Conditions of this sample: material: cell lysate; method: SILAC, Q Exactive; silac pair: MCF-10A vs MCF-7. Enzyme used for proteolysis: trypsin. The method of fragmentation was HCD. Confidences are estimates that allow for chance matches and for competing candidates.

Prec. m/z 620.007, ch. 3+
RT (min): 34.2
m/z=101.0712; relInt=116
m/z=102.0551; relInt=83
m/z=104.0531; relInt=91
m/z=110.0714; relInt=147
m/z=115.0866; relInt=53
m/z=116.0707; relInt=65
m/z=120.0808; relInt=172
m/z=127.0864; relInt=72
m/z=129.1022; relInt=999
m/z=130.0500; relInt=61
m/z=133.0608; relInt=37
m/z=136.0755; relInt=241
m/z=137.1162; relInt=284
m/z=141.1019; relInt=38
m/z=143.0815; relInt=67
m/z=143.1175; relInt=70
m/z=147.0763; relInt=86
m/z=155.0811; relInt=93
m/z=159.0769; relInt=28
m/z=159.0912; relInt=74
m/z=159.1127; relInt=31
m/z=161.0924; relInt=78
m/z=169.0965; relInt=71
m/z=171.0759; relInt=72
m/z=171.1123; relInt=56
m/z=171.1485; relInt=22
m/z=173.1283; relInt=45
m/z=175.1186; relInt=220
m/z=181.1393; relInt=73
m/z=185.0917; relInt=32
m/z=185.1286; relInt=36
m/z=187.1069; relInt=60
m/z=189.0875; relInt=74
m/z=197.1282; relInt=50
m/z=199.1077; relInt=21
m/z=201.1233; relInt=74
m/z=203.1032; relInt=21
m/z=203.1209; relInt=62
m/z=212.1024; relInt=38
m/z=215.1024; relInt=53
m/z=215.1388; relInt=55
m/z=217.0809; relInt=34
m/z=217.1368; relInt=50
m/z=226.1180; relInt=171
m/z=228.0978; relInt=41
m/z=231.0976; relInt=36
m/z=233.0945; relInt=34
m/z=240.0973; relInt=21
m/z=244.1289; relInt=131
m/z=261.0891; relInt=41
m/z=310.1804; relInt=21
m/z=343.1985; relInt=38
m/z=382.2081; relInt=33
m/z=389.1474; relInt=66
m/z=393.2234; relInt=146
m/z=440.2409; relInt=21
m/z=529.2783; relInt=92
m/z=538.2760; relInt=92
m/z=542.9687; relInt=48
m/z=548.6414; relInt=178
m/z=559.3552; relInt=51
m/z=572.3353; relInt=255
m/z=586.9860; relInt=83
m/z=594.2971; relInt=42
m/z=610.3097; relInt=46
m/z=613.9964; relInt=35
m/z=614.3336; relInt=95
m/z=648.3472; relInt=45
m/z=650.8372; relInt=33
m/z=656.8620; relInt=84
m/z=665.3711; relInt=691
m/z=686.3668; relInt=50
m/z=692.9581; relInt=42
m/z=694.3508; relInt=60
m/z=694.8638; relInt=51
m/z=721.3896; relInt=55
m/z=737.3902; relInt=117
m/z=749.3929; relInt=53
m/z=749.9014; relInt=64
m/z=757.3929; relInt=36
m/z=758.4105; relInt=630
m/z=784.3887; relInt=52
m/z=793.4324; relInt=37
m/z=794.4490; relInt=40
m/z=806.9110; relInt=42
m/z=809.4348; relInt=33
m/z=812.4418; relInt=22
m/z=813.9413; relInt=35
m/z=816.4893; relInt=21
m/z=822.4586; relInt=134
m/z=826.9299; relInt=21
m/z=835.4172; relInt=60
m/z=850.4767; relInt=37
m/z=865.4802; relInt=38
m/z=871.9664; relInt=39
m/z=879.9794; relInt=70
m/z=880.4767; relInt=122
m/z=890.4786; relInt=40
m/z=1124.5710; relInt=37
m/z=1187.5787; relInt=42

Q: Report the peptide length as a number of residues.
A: Peptide length = 15 residues.

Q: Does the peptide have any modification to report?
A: None.

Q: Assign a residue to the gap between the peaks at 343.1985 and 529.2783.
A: Spacing 186.0798 -> tryptophan (W), residue mass 186.0793.

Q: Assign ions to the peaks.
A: 175.1186 y_1; 559.3552 y_5; 816.4893 y_7; 572.3353 y_10²⁺; 665.3711 y_11²⁺; 758.4105 y_12²⁺; 822.4586 y_13²⁺; 548.6414 y_13³⁺; 879.9794 y_14²⁺; 586.9860 y_14³⁺; 215.1024 b_2; 343.1985 b_3; 529.2783 b_4; 656.8620 y_11-NH3²⁺; 749.9014 y_12-NH3²⁺; 813.9413 y_13-NH3²⁺; 187.1069 a_2; 614.3336 precursor-NH3³⁺; 102.0551 imm(E); 159.0912 imm(W); 880.4767 y_14²⁺ iso1

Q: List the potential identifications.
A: VDKWWGNRKELATVR
Probability: 0.99
Next best: none